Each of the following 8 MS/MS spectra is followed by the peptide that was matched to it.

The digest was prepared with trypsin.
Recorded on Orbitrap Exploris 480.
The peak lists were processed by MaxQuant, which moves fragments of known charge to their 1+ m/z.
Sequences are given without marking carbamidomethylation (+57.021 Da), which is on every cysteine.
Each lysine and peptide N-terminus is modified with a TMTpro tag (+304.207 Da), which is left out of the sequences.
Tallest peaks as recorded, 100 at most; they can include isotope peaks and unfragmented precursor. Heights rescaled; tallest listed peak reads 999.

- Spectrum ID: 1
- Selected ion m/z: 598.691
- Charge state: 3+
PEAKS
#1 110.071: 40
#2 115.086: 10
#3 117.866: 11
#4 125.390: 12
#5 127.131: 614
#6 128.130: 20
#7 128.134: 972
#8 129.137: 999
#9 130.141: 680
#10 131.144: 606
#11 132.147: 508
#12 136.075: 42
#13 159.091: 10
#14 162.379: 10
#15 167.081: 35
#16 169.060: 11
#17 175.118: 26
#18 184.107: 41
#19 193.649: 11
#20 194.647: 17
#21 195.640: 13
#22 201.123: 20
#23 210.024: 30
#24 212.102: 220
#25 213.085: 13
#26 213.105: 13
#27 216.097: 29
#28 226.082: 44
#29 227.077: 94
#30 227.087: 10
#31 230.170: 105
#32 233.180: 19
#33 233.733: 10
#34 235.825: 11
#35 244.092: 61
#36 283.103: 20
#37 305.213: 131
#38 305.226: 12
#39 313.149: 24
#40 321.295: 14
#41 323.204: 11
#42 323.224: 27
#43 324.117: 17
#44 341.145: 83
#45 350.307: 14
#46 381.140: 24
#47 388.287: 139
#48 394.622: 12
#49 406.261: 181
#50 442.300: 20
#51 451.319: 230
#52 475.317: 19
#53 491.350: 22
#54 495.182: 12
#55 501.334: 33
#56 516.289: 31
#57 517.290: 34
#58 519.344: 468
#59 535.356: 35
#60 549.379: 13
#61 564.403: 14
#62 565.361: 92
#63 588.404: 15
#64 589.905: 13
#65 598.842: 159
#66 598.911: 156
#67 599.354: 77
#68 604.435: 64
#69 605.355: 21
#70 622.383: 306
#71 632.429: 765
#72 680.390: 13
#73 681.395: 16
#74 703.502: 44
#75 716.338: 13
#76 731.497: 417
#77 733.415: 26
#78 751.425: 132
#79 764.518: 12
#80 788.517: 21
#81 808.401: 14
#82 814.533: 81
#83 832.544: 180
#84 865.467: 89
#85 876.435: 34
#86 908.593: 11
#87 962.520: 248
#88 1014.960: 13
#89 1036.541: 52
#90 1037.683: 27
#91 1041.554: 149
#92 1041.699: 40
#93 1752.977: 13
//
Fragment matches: 451.32 -> y1 +K | 565.36 -> y2 +N | 622.38 -> y3 +G | 751.43 -> y4 +E | 865.47 -> y5 +N | 962.52 -> y6 +P | 406.26 -> b1 +T | 519.34 -> b2 +L | 632.43 -> b3 +L | 731.50 -> b4 +V | 832.54 -> b5 +T | 605.36 -> y3-NH3 | 733.42 -> y4-H2O | 501.33 -> b2-H2O | 814.53 -> b5-H2O | 491.35 -> a2 | 604.44 -> a3 | 703.50 -> a4 | 184.11 -> int PN-CO | 201.12 -> int VT | 212.10 -> int PN | 216.10 -> int NE-CO | 226.08 -> int NE-H2O | 244.09 -> int NE | 313.15 -> int TPN | 341.15 -> int PNE | 305.21 -> cleaved tag | 127.13 -> reporter | 128.13 -> reporter | 128.13 -> reporter | 129.14 -> reporter | 130.14 -> reporter | 131.14 -> reporter | 132.15 -> reporter | 213.11 -> int PN 13C | 227.09 -> int NE-H2O 13C
Shortlist:
* TLLVTPNEGNK [very high]
Monoisotopic mass: 1793.0544 Da
Matched intensity: 82%

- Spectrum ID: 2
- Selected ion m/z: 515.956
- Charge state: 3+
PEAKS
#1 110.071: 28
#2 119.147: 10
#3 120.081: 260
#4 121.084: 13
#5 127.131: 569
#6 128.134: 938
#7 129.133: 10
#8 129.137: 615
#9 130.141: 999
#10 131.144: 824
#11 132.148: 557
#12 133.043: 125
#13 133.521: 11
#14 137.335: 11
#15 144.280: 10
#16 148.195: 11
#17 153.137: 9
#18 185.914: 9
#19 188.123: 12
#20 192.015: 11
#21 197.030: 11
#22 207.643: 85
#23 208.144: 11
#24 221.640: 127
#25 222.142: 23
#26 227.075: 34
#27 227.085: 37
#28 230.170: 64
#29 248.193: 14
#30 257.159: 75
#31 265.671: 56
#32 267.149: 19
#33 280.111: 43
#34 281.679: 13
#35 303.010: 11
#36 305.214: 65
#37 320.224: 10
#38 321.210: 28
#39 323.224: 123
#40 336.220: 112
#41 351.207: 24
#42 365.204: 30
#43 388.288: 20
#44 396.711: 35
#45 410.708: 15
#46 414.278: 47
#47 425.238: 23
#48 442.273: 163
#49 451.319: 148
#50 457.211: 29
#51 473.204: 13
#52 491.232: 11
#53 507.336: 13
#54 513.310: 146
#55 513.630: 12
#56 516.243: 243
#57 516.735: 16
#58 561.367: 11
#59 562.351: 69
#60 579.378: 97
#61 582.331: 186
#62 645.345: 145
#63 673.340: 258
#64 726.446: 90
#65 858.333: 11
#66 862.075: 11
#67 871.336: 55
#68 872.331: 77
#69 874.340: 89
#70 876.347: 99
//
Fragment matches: 451.32 -> y1 +K | 579.38 -> y2 +Q | 726.45 -> y3 +F | 442.27 -> b1 +H | 221.64 -> b1^2 | 513.31 -> b2 +A | 257.16 -> b2^2 | 673.34 -> b3 +C | 410.71 -> b4^2 +F | 561.37 -> y2-H2O | 562.35 -> y2-NH3 | 281.68 -> y2-NH3^2 | 414.28 -> a1 | 645.35 -> a3 | 110.07 -> imm(H) | 120.08 -> imm(F) | 133.04 -> imm(C(cam)) | 305.21 -> cleaved tag | 127.13 -> reporter | 128.13 -> reporter | 129.13 -> reporter | 129.14 -> reporter | 130.14 -> reporter | 131.14 -> reporter | 132.15 -> reporter | 121.08 -> imm(F) 13C | 222.14 -> b1^2 13C
Shortlist:
* HACFFQK [very high]
Monoisotopic mass: 1544.8419 Da
Matched intensity: 79%

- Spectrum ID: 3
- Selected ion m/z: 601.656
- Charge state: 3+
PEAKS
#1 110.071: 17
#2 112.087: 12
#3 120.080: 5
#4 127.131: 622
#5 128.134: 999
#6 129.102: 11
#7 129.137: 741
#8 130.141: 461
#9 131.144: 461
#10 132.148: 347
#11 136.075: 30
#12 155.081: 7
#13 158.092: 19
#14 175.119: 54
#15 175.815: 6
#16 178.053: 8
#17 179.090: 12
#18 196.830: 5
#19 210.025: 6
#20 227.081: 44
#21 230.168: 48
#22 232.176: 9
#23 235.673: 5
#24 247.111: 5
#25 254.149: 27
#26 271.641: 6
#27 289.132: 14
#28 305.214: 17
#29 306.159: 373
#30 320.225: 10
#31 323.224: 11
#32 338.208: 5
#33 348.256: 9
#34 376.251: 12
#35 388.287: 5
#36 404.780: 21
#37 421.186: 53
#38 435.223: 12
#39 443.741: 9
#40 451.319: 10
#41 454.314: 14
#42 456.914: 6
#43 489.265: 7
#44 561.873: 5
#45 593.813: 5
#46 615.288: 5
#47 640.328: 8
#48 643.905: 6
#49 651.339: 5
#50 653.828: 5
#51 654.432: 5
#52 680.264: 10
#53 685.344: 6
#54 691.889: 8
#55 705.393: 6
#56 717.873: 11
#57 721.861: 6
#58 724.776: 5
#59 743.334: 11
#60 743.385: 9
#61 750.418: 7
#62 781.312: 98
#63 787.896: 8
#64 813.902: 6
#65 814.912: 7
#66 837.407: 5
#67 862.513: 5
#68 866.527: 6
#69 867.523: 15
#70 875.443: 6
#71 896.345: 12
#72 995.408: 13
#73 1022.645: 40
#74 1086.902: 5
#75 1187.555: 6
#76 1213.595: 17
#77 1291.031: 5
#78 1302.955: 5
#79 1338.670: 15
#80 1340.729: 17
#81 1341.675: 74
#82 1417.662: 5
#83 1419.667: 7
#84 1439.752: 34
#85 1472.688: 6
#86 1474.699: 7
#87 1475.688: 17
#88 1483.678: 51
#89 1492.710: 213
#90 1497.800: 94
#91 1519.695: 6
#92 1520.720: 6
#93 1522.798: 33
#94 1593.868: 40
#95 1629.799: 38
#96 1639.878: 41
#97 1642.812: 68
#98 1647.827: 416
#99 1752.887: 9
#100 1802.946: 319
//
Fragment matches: 175.12 -> y1 +R | 306.16 -> y2 +M | 421.19 -> y3 +D | 680.26 -> y6 +SGD | 781.31 -> y7 +T | 896.35 -> y8 +D | 995.41 -> y9 +V | 376.25 -> b1 +A | 404.78 -> b2^2 +K | 454.31 -> b3^2 +V | 1022.65 -> b4 +D | 691.89 -> b8^2 | 1497.80 -> b9 +D | 158.09 -> y1-NH3 | 289.13 -> y2-NH3 | 348.26 -> a1 | 1802.95 -> parent | 112.09 -> imm(R-NH3) | 305.21 -> cleaved tag | 127.13 -> reporter | 128.13 -> reporter | 129.14 -> reporter | 130.14 -> reporter | 131.14 -> reporter | 132.15 -> reporter
Shortlist:
* AKVDTSGDDMR [very high]
Monoisotopic mass: 1801.9489 Da
Matched intensity: 75%

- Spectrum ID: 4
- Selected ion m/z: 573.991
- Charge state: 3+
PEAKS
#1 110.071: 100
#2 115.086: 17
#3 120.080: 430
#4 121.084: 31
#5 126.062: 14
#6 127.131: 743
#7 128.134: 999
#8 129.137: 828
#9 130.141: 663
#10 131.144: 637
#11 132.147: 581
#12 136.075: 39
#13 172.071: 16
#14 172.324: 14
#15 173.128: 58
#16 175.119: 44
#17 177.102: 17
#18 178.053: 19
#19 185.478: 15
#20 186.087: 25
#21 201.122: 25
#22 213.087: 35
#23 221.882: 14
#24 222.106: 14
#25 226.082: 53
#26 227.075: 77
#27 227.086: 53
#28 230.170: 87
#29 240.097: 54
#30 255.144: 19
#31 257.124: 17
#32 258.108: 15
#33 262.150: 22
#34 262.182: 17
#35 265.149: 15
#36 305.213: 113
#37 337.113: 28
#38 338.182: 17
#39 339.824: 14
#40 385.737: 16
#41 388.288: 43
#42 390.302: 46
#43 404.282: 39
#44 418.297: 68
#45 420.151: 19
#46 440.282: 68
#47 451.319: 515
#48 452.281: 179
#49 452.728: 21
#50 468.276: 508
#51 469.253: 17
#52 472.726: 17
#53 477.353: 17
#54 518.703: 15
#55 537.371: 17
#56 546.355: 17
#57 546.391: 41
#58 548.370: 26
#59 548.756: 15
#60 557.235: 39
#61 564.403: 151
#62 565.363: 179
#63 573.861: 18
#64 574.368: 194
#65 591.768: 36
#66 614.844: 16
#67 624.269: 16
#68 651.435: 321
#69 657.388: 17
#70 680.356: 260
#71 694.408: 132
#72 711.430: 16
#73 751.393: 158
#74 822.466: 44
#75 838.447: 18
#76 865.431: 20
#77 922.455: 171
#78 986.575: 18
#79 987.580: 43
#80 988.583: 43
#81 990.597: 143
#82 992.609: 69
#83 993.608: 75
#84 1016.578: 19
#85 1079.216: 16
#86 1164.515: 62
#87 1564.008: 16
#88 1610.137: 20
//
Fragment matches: 451.32 -> y1 +K | 564.40 -> y2 +L | 651.44 -> y3 +S | 468.28 -> b1 +Y | 680.36 -> b3 +PD | 751.39 -> b4 +A | 865.43 -> b5 +N | 922.46 -> b6 +G | 546.39 -> y2-H2O | 440.28 -> a1 | 172.07 -> int NG | 173.13 -> int SL-CO | 186.09 -> int AN | 201.12 -> int SL | 213.09 -> int PD | 120.08 -> imm(F) | 136.08 -> imm(Y) | 305.21 -> cleaved tag | 127.13 -> reporter | 128.13 -> reporter | 129.14 -> reporter | 130.14 -> reporter | 131.14 -> reporter | 132.15 -> reporter | 121.08 -> imm(F) 13C
Shortlist:
* YPDANGFSLK [very high]
Monoisotopic mass: 1718.9489 Da
Matched intensity: 74%

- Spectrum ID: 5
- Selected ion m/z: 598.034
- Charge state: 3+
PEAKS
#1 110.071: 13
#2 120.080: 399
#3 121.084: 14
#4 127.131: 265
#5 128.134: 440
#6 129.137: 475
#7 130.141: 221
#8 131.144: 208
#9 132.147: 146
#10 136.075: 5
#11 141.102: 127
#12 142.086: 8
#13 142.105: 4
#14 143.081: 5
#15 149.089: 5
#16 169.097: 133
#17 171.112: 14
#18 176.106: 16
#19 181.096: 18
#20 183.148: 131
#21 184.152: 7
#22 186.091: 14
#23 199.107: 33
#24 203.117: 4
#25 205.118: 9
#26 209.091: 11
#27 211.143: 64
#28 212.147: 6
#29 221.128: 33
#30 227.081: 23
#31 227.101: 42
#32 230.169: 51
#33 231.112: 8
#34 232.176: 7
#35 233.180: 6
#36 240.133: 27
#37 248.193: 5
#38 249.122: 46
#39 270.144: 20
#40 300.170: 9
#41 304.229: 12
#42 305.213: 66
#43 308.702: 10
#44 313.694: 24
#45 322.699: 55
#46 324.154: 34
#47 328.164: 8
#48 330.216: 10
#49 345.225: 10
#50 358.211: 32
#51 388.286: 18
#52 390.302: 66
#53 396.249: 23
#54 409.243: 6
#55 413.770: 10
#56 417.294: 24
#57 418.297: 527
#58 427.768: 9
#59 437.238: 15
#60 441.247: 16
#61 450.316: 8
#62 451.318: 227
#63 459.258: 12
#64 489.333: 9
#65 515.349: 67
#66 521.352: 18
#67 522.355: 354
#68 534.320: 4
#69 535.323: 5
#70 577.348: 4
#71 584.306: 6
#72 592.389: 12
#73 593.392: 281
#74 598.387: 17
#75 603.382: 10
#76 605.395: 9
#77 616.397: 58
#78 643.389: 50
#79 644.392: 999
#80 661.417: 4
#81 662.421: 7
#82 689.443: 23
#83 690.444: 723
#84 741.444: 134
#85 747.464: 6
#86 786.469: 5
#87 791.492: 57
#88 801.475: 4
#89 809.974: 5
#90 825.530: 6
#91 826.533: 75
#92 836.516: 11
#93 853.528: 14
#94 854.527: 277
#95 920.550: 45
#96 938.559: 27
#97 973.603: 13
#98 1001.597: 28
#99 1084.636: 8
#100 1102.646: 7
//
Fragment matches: 451.32 -> y1 +K | 522.36 -> y2 +A | 593.39 -> y3 +A | 690.44 -> y4 +P | 791.49 -> y5 +T | 396.25 -> y5^2 | 938.56 -> y6 +F | 418.30 -> b1 +L | 515.35 -> b2 +P | 644.39 -> b3 +E | 741.44 -> b4 +P | 854.53 -> b5 +I | 1001.60 -> b6 +F | 1102.65 -> b7 +T | 920.55 -> y6-H2O | 836.52 -> b5-H2O | 1084.64 -> b7-H2O | 390.30 -> a1 | 616.40 -> a3 | 826.53 -> a5 | 973.60 -> a6 | 141.10 -> int PA-CO | 143.08 -> int AA | 169.10 -> int PA | 171.11 -> int TP-CO | 181.10 -> int TP-H2O | 183.15 -> int PI-CO | 199.11 -> int TP | 209.09 -> int PE-H2O | 211.14 -> int PI | 221.13 -> int FT-CO | 227.10 -> int PE | 231.11 -> int FT-H2O | 240.13 -> int PAA | 249.12 -> int FT | 270.14 -> int TPA | 324.15 -> int PEP | 358.21 -> int PIF | 437.24 -> int PEPI | 459.26 -> int PIFT | 584.31 -> int PEPIF | 120.08 -> imm(F) | 305.21 -> cleaved tag | 127.13 -> reporter | 128.13 -> reporter | 129.14 -> reporter | 130.14 -> reporter | 131.14 -> reporter | 132.15 -> reporter | 121.08 -> imm(F) 13C | 142.11 -> int PA-CO 13C | 184.15 -> int PI-CO 13C | 212.15 -> int PI 13C
Shortlist:
* LPEPIFTPAAK [very high]
Monoisotopic mass: 1791.0792 Da
Matched intensity: 92%

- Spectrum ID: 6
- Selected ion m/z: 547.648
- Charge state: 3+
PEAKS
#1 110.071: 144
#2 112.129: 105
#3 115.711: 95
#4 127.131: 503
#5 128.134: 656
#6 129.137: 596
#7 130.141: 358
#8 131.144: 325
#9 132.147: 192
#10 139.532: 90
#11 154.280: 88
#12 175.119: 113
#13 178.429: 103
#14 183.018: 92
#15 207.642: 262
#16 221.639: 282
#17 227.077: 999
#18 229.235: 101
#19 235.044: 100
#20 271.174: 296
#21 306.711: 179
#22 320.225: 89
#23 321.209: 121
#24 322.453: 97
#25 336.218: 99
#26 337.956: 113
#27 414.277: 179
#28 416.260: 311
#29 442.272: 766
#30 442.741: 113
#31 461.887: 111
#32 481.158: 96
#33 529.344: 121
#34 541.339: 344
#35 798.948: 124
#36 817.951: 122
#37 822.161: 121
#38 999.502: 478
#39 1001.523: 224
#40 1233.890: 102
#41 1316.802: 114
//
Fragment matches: 175.12 -> y1 +R | 416.26 -> y4 +AAV | 529.34 -> y5 +L | 1001.52 -> y9 | 442.27 -> b1 +H | 221.64 -> b1^2 | 541.34 -> b2 +V | 271.17 -> b2^2 | 442.74 -> b5^2 +VED | 999.50 -> b6 +D | 414.28 -> a1 | 110.07 -> imm(H) | 127.13 -> reporter | 128.13 -> reporter | 129.14 -> reporter | 130.14 -> reporter | 131.14 -> reporter | 132.15 -> reporter
Shortlist:
* HVVEDDLLAAVR [very high]
Monoisotopic mass: 1639.9218 Da
Matched intensity: 63%

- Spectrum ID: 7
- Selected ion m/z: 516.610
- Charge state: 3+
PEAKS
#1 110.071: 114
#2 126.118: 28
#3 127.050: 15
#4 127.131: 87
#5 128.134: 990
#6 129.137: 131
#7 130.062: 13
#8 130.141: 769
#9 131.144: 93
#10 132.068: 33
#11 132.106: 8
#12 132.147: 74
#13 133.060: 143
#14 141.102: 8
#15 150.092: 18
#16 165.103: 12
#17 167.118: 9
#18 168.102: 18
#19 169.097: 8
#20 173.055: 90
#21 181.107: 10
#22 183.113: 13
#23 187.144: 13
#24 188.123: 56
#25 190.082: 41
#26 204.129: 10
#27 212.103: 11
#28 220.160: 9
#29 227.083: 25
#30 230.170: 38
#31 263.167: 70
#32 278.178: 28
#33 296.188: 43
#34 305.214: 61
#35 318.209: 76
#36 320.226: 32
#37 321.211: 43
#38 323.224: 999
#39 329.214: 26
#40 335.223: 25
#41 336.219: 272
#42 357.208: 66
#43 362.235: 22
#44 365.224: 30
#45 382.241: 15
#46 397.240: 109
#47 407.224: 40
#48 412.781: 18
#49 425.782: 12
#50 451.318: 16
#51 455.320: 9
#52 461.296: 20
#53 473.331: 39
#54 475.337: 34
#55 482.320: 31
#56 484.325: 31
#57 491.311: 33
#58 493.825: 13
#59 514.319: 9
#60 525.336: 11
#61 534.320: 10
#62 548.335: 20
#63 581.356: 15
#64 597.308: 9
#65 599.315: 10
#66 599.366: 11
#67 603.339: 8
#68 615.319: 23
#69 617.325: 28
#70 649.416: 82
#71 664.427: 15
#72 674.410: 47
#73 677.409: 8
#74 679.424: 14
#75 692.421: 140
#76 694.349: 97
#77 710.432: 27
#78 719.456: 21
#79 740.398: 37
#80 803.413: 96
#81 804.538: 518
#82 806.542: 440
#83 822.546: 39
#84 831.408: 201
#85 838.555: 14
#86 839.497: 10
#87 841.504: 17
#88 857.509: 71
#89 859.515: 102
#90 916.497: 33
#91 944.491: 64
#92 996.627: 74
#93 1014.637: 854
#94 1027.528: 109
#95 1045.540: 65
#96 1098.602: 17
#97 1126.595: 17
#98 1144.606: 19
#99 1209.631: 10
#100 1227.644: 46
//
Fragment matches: 190.08 -> y2 +GN | 534.32 -> b2 +QT | 694.35 -> b3 +C | 831.41 -> b4 +H | 944.49 -> b5 +I | 1045.54 -> b6 +T | 1144.61 -> b7 +V | 173.06 -> y2-NH3 | 1027.53 -> b6-H2O | 1126.60 -> b7-H2O | 1227.64 -> b8-H2O | 803.41 -> a4 | 916.50 -> a5 | 110.07 -> imm(H) | 305.21 -> cleaved tag | 126.12 -> reporter | 127.13 -> reporter | 128.13 -> reporter | 129.14 -> reporter | 130.14 -> reporter | 131.14 -> reporter | 132.15 -> reporter
Shortlist:
* QTCHITVTLGN [high]
Monoisotopic mass: 1546.8098 Da
Matched intensity: 38%

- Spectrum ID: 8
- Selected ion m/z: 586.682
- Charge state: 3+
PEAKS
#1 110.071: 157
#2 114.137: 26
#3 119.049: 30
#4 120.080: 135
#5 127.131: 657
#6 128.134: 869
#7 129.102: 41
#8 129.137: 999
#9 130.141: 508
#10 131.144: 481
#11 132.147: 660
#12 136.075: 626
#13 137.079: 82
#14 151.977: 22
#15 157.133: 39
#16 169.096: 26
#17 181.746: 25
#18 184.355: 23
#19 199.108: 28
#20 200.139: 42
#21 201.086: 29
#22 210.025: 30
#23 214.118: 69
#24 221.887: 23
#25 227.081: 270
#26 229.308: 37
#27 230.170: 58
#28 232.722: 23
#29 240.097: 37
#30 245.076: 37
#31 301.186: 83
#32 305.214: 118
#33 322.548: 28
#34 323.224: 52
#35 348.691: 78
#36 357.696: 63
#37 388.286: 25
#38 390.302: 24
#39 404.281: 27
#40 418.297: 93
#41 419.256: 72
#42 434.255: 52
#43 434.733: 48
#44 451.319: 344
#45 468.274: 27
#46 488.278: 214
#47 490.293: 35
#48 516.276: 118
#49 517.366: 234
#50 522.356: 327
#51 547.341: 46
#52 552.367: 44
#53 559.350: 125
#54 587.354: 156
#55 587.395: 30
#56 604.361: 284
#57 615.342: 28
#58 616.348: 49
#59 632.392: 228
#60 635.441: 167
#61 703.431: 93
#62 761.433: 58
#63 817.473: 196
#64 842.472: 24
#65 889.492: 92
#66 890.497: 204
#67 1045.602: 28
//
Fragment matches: 451.32 -> y1 +K | 522.36 -> y2 +A | 635.44 -> y3 +L | 418.30 -> b1 +I | 517.37 -> b2 +V | 632.39 -> b3 +D | 761.43 -> b4 +E | 889.49 -> b5 +Q | 390.30 -> a1 | 136.08 -> imm(Y) | 305.21 -> cleaved tag | 127.13 -> reporter | 128.13 -> reporter | 129.14 -> reporter | 130.14 -> reporter | 131.14 -> reporter | 132.15 -> reporter | 137.08 -> imm(Y) 13C
Shortlist:
* IVDEQYALAK [very high]
Monoisotopic mass: 1757.0220 Da
Matched intensity: 66%